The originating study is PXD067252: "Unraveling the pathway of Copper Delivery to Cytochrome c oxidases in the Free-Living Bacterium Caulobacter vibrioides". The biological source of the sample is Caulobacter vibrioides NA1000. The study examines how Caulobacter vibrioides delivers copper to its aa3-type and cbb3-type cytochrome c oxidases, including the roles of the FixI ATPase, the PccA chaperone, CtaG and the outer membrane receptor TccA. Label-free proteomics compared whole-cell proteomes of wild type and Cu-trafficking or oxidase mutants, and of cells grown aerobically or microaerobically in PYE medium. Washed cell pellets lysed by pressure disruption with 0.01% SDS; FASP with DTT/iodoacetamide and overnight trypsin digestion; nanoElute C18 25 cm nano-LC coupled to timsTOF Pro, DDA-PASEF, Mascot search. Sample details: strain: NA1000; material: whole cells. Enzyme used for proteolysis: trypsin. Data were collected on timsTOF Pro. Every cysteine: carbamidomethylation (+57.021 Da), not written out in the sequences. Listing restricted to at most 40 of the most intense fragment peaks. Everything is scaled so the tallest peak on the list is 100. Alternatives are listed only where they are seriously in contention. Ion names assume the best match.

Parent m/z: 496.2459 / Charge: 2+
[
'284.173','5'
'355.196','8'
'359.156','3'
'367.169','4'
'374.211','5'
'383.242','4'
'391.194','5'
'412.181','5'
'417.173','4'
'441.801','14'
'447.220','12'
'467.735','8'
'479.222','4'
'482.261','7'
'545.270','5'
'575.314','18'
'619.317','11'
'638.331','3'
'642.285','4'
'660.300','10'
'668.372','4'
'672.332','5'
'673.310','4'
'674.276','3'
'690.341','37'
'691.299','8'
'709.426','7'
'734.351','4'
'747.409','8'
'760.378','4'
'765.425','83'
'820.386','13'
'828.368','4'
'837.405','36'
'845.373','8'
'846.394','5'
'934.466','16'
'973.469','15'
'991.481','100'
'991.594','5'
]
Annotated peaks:
447.220	y4
575.314	y5
690.341	y6
837.405	y7
934.466	y8
467.735	y8^2+
417.173	b4
545.270	b5
660.300	b6
845.373	b8
672.332	y6-H2O
673.310	y6-NH3
820.386	y7-NH3
642.285	b6-H2O
991.481	p
359.156	int. DKD
391.194	int. FDK
Shortlist: {"GPFDKDGQK": "very strong"}
Chemical formula: C43H66N12O15
Calculated monoisotopic mass: 990.4771 Da
Precursor mass error: +0.2 ppm
Organism: Caulobacter vibrioides
Neutral mass: 990.477 Da
Stretches of unproven order: G7-Q8
Another precursor seems to contribute: KVPGEVVHK [z=2] - y2 284.173, y3 383.242, y6 668.372, b7 709.426, y7 765.425